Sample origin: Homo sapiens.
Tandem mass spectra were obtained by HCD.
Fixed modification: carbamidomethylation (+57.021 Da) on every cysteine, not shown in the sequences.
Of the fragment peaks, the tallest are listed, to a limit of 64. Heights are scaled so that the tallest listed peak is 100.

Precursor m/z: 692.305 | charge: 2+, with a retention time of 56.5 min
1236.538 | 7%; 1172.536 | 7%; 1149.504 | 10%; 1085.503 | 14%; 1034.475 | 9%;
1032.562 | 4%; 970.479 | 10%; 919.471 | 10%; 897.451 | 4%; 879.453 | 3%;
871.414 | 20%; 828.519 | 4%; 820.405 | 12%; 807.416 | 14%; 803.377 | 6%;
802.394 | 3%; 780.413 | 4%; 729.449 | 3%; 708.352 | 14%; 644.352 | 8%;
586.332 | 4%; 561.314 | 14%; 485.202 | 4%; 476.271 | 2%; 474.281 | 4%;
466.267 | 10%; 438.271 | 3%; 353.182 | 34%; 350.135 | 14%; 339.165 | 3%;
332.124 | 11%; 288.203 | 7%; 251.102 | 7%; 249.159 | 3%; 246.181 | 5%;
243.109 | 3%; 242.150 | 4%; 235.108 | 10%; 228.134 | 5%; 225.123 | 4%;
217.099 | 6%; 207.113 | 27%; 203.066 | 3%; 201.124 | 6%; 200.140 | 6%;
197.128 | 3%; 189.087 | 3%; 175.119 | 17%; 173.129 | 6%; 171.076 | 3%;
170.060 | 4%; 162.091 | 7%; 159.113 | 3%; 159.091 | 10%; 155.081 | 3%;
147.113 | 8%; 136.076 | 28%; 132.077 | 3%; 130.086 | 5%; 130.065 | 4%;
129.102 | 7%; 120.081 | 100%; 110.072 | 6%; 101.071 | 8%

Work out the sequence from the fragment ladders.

Given a precursor m/z of 692.305 and a charge of 2+, the neutral mass equals 1382.595 Da.

y series from the C-terminal end, starting value H2O + H+ (19.018):
y1 175.119: +156.101 = R
y2 288.203: +113.084 = L/I
y3 474.281: +186.078 = W
y4 561.314: +87.033 = S
y5 708.352: +147.038 = M(+15.99)
y6 871.414: +163.062 = Y
y7 1034.475: +163.061 = Y
y8 1149.504: +115.029 = D
y9 1236.538: +87.034 = S
Step from the last y ion to MH+: 147.06 = F

b series, N-terminal end first, starting from the mass of a proton (1.007):
b2 235.108: +234.101 = a gap (could be A + Y, or F + S, or H + P, in either order)
b3 350.135: +115.027 = D

FSDYYM[+15.9949]SWIR matches; calculated mass 1382.597 Da. The steps do not tell L from I, so the letters chosen there are not shown by the ladders.

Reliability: almost certain, 99%
Marked peaks: 120.081 immonium F, 136.076 immonium Y, 207.113 a2, 871.414 y6, 175.119 y1, 350.135 b3, 807.416 y6-CH4SO, 1085.503 y8-CH4SO, 561.314 y4, 708.352 y5, 332.124 b3-H2O, 1149.504 y8, 159.091 immonium W, 235.108 b2, 970.479 y7-CH4SO, 1034.475 y7, 644.352 y5-CH4SO, 1236.538 y9, 1172.536 y9-CH4SO, 288.203 y2, 217.099 b2-H2O, 474.281 y3, 203.066 int(SD)